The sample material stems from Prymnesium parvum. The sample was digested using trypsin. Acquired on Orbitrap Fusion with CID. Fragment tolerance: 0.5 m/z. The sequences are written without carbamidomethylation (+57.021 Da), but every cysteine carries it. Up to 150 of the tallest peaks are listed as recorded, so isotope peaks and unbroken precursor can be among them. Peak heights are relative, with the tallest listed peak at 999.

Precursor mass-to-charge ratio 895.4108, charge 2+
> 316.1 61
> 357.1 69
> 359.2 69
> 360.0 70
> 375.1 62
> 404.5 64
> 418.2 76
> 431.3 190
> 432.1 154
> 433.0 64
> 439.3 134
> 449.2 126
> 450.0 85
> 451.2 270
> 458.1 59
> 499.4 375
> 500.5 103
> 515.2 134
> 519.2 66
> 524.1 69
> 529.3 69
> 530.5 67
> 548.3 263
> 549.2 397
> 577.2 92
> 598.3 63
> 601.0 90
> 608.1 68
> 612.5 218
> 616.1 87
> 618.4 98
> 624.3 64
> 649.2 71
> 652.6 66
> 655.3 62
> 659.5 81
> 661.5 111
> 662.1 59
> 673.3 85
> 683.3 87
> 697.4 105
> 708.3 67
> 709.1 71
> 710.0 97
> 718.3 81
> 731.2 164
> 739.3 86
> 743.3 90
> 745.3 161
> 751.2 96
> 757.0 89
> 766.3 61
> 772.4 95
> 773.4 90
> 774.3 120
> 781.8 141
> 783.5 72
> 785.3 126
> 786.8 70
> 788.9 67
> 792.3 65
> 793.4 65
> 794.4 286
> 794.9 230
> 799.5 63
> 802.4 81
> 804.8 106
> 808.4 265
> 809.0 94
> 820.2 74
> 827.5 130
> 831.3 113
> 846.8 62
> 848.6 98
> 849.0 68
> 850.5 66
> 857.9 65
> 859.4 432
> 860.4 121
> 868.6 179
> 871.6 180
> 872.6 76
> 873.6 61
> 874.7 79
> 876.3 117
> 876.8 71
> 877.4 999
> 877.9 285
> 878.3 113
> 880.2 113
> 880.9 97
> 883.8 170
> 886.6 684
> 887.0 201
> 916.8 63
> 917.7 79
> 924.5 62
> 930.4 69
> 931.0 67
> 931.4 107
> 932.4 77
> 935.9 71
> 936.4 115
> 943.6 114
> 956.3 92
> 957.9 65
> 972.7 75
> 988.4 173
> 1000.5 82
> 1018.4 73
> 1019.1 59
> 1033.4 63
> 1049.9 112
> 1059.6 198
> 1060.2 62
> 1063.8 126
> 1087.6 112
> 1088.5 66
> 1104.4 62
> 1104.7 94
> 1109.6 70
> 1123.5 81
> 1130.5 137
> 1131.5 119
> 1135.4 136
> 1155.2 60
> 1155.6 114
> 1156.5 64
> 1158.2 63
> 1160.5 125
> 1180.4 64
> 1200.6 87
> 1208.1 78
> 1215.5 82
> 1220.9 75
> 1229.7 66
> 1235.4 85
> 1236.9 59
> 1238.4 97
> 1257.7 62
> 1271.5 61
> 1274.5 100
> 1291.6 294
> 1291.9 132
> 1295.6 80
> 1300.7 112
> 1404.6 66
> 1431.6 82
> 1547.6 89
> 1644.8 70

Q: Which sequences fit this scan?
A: DSPSCLAAESCLPLGGR (prob. 0.99)

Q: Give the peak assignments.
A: 499.4 is y5, 612.5 is y6, 772.4 is y7, 859.4 is y8, 988.4 is y9, 1059.6 is y10, 1130.5 is y11, 794.4 is y15++, 731.2 is b7, 802.4 is b8, 931.4 is b9, 1018.4 is b10, 1291.6 is b12, 1000.5 is b10-H2O, 1160.5 is b11-H2O, 359.2 is a4, 519.2 is a5, 886.6 is p-H2O++, 500.5 is y5 isotope, 860.4 is y8 isotope, 932.4 is b9 isotope, 1131.5 is y11 isotope

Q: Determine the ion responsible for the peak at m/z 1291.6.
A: The annotation at m/z 1291.6 is b12, which stands for the first 12 residues (DSPSCLAAESCL), charge 1+.

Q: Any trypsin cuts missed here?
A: None were missed.

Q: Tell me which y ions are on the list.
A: y5, y6, y7, y8, y9, y10, y11 and y15.

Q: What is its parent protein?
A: Nicastrin (AB1Y20_017963, A0AB34JPW6), residues 180 to 196.